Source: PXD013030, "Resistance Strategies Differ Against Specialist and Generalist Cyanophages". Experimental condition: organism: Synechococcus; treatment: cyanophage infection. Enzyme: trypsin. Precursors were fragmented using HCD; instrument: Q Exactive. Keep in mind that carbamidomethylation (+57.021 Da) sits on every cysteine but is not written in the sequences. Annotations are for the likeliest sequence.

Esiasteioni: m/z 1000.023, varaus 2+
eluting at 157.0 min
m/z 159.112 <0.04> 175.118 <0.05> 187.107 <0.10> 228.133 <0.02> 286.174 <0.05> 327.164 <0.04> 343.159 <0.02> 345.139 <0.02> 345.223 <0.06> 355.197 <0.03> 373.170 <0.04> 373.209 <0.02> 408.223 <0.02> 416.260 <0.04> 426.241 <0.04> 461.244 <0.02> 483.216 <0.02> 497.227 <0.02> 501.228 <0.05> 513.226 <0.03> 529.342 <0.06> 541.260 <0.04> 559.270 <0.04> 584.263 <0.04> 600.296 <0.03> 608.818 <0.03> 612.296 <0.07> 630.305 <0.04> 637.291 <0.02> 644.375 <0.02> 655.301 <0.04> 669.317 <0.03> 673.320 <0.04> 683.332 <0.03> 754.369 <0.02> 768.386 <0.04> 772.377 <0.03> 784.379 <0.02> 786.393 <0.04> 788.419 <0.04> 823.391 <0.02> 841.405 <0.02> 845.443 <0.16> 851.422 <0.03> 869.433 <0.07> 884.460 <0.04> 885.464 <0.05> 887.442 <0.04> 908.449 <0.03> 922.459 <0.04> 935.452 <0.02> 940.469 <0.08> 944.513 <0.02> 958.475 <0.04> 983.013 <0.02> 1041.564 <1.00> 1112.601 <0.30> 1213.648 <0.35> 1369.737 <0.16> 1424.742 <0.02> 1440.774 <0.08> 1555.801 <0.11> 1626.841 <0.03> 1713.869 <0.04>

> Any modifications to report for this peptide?
Affirmative: formylation on K8.

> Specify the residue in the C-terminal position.
Arginine, symbol R.

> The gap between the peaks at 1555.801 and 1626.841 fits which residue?
The gap is 71.040, which matches alanine (A), residue mass 71.037.

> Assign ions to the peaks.
1041.564  y11
1213.648  y13
1112.601  y12
845.443  y9
1369.737  y14
1555.801  y16
187.107  b2
940.469  b10-H2O
1440.774  y15
869.433  b9-H2O
612.296  b7-H2O
345.223  y3
529.342  y5
286.174  b3
175.118  y1
559.270  b6
786.393  b8
768.386  b8-H2O
887.442  b9
1713.869  y18
541.260  b6-H2O
630.305  b7
373.170  internal-VSAD
788.419  y8
958.475  b10
416.260  y4
159.112  a2
1626.841  y17
513.226  internal-PVGGSD
355.197  b4-H2O
345.139  internal-SADA
373.209  b4
228.133  internal-AK(+27.99)
644.375  y6
343.159  internal-DAK(+27.99)
944.513  y10

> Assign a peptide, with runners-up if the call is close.
SVVSADAK(+27.99)TAPVGGSDLAGLR
Estimated confidence: 0.90

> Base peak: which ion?
The annotation at m/z 1041.564 is y11, which stands for the last 11 residues (PVGGSDLAGLR), charge 1+.